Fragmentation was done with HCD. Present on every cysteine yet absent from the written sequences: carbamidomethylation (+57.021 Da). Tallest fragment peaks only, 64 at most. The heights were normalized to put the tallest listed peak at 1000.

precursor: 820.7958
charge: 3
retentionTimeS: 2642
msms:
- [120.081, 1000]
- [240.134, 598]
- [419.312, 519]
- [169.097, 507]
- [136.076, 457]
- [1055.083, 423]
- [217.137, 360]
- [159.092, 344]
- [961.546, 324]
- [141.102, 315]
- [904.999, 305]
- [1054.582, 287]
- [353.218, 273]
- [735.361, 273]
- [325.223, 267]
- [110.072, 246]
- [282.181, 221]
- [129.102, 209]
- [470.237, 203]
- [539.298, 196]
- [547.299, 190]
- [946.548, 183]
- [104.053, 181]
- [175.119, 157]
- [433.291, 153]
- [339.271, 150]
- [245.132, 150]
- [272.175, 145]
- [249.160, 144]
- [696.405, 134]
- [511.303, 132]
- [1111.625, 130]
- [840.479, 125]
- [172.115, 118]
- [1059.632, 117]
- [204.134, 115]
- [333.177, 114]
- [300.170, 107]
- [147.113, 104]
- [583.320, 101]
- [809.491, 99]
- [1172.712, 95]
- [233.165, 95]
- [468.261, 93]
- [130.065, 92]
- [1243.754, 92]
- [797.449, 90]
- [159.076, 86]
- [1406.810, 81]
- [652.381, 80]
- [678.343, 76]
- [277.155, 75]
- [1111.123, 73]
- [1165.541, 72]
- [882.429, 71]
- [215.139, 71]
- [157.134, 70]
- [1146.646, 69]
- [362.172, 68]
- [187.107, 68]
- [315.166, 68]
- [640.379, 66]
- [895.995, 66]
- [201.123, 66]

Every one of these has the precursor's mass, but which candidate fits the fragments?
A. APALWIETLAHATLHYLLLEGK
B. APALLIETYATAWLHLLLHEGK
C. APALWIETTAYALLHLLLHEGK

APALWIETTAYALLHLLLHEGK, candidate C.

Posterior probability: 0.99
Peak annotations:
y1+: 147.11
y2+: 204.13
y3+: 333.18
y4+: 470.24
y5+: 583.32
y6+: 696.41
y7+: 809.49
y8+: 946.55
y9+: 1059.63
y10+: 1172.71
y11+: 1243.75
y12+: 1406.81
y15++: 840.48
y16++: 905.00
y17++: 961.55
y18++: 1054.58
y19++: 1111.12
y20++: 1146.65
b2+: 169.10
b3+: 240.13
b4+: 353.22
b5+: 539.30
b6+: 652.38
y1-H2O+: 129.10
y2-NH3+: 187.11
y3-H2O+: 315.17
y16-H2O++: 896.00
a2+: 141.10
a4+: 325.22
a5+: 511.30
int LW-CO: 272.18
int PAL: 282.18
int LW: 300.17
int PALW: 468.26
imm. H: 110.07
imm. Y: 136.08
imm. W: 159.09
y18++ 13C: 1055.08
y19++ 13C: 1111.63